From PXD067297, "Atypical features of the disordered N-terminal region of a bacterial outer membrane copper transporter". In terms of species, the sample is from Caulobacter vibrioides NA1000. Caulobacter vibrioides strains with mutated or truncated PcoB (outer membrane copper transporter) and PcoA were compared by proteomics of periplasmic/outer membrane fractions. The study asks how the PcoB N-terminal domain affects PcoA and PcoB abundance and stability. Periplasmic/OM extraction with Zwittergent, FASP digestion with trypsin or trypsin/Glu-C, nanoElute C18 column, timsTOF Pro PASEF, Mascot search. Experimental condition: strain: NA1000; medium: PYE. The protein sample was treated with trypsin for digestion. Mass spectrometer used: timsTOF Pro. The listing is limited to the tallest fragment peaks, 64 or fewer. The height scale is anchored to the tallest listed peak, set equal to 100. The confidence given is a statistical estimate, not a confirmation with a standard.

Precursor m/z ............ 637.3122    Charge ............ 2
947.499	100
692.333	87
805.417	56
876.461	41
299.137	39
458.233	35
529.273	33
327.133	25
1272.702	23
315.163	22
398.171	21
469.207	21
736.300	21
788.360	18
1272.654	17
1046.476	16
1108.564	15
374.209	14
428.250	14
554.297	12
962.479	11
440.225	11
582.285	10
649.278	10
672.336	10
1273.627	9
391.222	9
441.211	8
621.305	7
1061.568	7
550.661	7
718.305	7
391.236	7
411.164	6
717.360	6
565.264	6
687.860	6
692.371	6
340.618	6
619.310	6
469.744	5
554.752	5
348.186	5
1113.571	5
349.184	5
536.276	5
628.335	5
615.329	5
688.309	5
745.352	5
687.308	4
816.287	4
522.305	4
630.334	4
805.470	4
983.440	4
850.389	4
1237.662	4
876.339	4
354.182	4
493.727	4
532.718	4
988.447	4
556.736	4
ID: YYAALYAPADR
Confidence: 99%
Molecular formula: C60H84N14O17
Calculated mass: 1272.6139 Da
Mass error: -3.2 ppm
Backbone bonds with an ion: 6 of 10
Organism: Caulobacter vibrioides
Precursor neutral mass: 1272.610 Da
Order taken from the database: P8-R11
Assignments: a2 299.137; b2 327.133; b3 398.171; y4-H2O 440.225; y4-NH3 441.211; y4 458.233; b4 469.207; y5 529.273; a5 554.297; b5 582.285; y6 692.333; a6 717.360; b6 745.352; y7 805.417; y8 876.461; y9 947.499